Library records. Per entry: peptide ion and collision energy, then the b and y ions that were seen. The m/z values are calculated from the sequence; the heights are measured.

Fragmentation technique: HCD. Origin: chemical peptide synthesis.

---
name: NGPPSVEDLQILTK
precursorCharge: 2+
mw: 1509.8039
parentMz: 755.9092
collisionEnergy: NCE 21
mz: [147.1128, 248.1605, 269.1244, 361.2445, 474.3286, 552.2776, 602.3872, 670.3770, 698.8878, 715.4713, 830.4982, 959.5408, 1058.6093, 1145.6412, 1150.5739, 1242.6940]
height: [0.02, 0.05, 0.08, 0.06, 0.03, 0.02, 0.02, 1.00, 0.14, 0.02, 0.03, 0.11, 0.03, 0.03, 0.02, 0.09]
ion: ["y1", "y2", "b3", "y3", "y4", "b6", "y5", "y12++", "y13++", "y6", "y7", "y8", "y9", "y10", "b11", "y11"]

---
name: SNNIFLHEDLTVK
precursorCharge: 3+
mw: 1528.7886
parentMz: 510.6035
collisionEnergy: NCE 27
mz: [147.1128, 202.0822, 246.1812, 316.1252, 347.2289, 421.2243, 429.2092, 460.3130, 477.7664, 551.3006, 575.3399, 607.8426, 664.8641, 704.3825, 721.8856, 841.4414, 954.5255, 1101.5939]
height: [0.13, 0.48, 0.04, 0.11, 0.04, 0.36, 0.03, 0.08, 0.38, 0.86, 0.05, 0.44, 1.00, 0.19, 0.17, 0.24, 0.12, 0.12]
ion: ["y1", "b2", "y2", "b3", "y3", "y7++", "b4", "y4", "y8++", "y9++", "y5", "y10++", "y11++", "y6", "y12++", "y7", "y8", "y9"]

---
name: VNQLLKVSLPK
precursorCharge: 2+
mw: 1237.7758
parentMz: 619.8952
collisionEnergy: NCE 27
mz: [147.1128, 214.1186, 244.1656, 342.1772, 357.2496, 444.2816, 455.2613, 513.3395, 543.3501, 568.3453, 570.3610, 671.4450, 696.4403, 784.5291, 795.5087, 882.5407, 897.6132, 995.6248, 1025.6718]
height: [0.05, 0.17, 1.00, 0.34, 0.08, 0.17, 0.20, 0.32, 0.19, 0.15, 0.63, 0.33, 0.03, 0.46, 0.15, 0.09, 0.32, 0.33, 0.22]
ion: ["y1", "b2", "y2", "b3", "y3", "y4", "b4", "y9++", "y5", "b5", "y10++", "y6", "b6", "y7", "b7", "b8", "y8", "b9", "y9"]

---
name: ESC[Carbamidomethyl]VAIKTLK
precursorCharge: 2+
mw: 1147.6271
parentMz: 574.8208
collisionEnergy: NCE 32
mz: [147.1128, 217.0819, 260.1969, 361.2445, 377.1125, 466.7835, 476.1810, 489.3395, 510.2995, 547.2181, 602.4236, 673.4607, 772.5291, 889.4448, 932.5598, 1002.5289, 1019.5918]
height: [0.27, 0.06, 0.11, 0.25, 0.13, 0.28, 0.02, 0.31, 0.26, 0.05, 0.30, 1.00, 0.42, 0.04, 0.21, 0.02, 0.02]
ion: ["y1", "b2", "y2", "y3", "b3", "y8++", "b4", "y4", "y9++", "b5", "y5", "y6", "y7", "b8", "y8", "b9", "y9"]

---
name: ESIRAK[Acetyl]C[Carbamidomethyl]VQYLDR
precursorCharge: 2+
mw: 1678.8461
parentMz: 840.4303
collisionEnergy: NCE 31
mz: [175.1190, 290.1459, 486.2671, 566.2933, 694.3519, 727.4097, 775.9090, 793.4203, 887.4404, 953.4509, 986.5088, 1114.5674, 1123.5564, 1194.5936, 1277.6307, 1505.7417]
height: [1.00, 0.04, 0.17, 0.14, 0.06, 0.07, 0.58, 0.07, 0.06, 0.29, 0.08, 0.28, 0.20, 0.38, 0.15, 0.84]
ion: ["y1", "y2", "b4", "y4", "y5", "b6", "y12++", "y6", "b7", "y7", "b8", "b9", "y8", "y9", "b10", "b12"]

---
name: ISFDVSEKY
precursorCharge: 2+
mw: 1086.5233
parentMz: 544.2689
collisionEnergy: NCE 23
mz: [182.0812, 201.1234, 310.1761, 439.2187, 444.2109, 453.7320, 463.2187, 487.7269, 526.2507, 562.2871, 625.3192, 740.3461, 778.3618, 887.4146, 906.4567, 974.4465]
height: [0.18, 0.84, 0.11, 0.05, 0.29, 0.03, 0.13, 0.05, 0.37, 0.11, 0.18, 0.32, 0.05, 1.00, 0.08, 0.82]
ion: ["y1", "b2", "y2", "y3", "y7++", "b8++", "b4", "y8++", "y4", "b5", "y5", "y6", "b7", "y7", "b8", "y8"]

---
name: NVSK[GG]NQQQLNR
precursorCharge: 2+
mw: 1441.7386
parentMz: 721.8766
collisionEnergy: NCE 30
mz: [175.1190, 214.1186, 289.1619, 301.1506, 402.2459, 530.3045, 571.8049, 615.3209, 658.3631, 664.8551, 786.4217, 900.4646, 1142.6025, 1229.6345]
height: [0.16, 0.19, 0.19, 0.13, 0.30, 0.24, 0.14, 0.70, 0.31, 0.41, 0.33, 1.00, 0.27, 0.54]
ion: ["y1", "b2", "y2", "b3", "y3", "y4", "y8++", "y9++", "y5", "y10++", "y6", "y7", "y8", "y9"]

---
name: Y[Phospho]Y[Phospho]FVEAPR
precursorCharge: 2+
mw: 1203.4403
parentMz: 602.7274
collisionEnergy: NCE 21
mz: [175.1190, 272.1717, 343.2088, 472.2514, 487.0666, 571.3198, 634.1350, 718.3882, 733.2034, 862.2460, 933.2831]
height: [0.26, 1.00, 0.81, 0.72, 0.49, 0.24, 0.62, 0.46, 0.29, 0.32, 0.29]
ion: ["y1", "y2", "y3", "y4", "b2", "y5", "b3", "y6", "b4", "b5", "b6"]

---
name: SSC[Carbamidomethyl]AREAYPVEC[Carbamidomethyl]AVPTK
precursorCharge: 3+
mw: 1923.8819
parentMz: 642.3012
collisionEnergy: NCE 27
mz: [147.1128, 175.0713, 248.1605, 338.1783, 345.2133, 346.1451, 381.6636, 402.6996, 444.2816, 463.1953, 500.7602, 511.7216, 515.3188, 561.2559, 562.2402, 582.2919, 625.7772, 675.3494, 691.2828, 705.7925, 741.3110, 762.3199, 795.9009, 804.3920, 839.3716, 875.9162, 903.4604, 925.3832, 1000.5132, 1121.5044, 1163.5765, 1250.5470]
height: [0.07, 0.04, 0.04, 0.02, 0.61, 0.02, 0.09, 0.02, 0.09, 0.11, 0.81, 0.27, 0.08, 0.05, 0.03, 0.05, 0.03, 0.23, 0.04, 0.02, 0.03, 0.39, 0.06, 0.53, 0.01, 0.09, 0.18, 1.00, 0.49, 0.08, 0.03, 0.03]
ion: ["y1", "b2", "y2", "y6++", "y3", "b6++", "b7++", "y7++", "y4", "b8++", "y9++", "b9++", "y5", "b10++", "b5", "y10++", "b11++", "y6", "b6", "b12++", "b13++", "b7", "y14++", "y7", "b15++", "y15++", "y8", "b8", "y9", "b10", "y10", "b11"]

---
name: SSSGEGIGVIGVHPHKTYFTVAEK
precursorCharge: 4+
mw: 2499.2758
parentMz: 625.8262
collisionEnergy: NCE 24
mz: [147.1128, 175.0713, 319.1248, 347.1925, 448.1674, 505.1889, 538.6193, 543.7951, 576.3140, 618.2729, 628.3440, 660.8510, 666.0387, 675.2944, 685.0458, 728.0600, 729.3804, 742.3832, 747.0672, 774.3629, 776.0779, 778.9146, 805.0885, 807.4254, 857.4404, 863.9674, 913.5016, 942.0123, 998.5544, 1027.0651]
height: [0.11, 0.60, 0.05, 0.03, 0.11, 0.03, 0.05, 0.05, 0.28, 0.15, 1.00, 0.12, 0.15, 0.05, 0.66, 0.20, 0.11, 0.03, 0.40, 0.09, 0.97, 0.05, 0.05, 0.55, 0.06, 0.52, 0.06, 0.72, 0.03, 0.11]
ion: ["y1", "b2", "b4", "y3", "b5", "b6", "y14+++", "y9++", "y15+++", "b7", "y17+++", "y11++", "y18+++", "b8", "y19+++", "y20+++", "y12++", "b22+++", "y21+++", "b9", "y22+++", "y13++", "y23+++", "y14++", "y7", "y15++", "y16++", "y17++", "y18++", "y19++"]

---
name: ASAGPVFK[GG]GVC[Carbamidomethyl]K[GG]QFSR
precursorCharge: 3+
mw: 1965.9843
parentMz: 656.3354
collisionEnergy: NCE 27
mz: [159.0764, 175.1190, 262.1510, 287.1350, 390.2116, 409.2194, 470.2269, 519.7611, 537.2780, 548.2719, 669.3408, 742.8750, 779.4158, 792.4092, 840.9355, 869.4463, 904.9648, 939.4465, 948.4809, 1038.5149, 1095.5364, 1337.6743, 1484.7427]
height: [0.22, 0.10, 0.07, 0.10, 0.07, 0.11, 0.13, 0.05, 0.13, 0.10, 0.31, 0.62, 0.18, 0.17, 1.00, 0.83, 0.45, 0.25, 0.16, 0.08, 0.44, 0.09, 0.06]
ion: ["b2", "y1", "y2", "b4", "y5++", "y3", "y6++", "y7++", "y4", "y8++", "y9++", "y10++", "y5", "y11++", "y12++", "y13++", "y14++", "y6", "y15++", "y7", "y8", "y9", "y10"]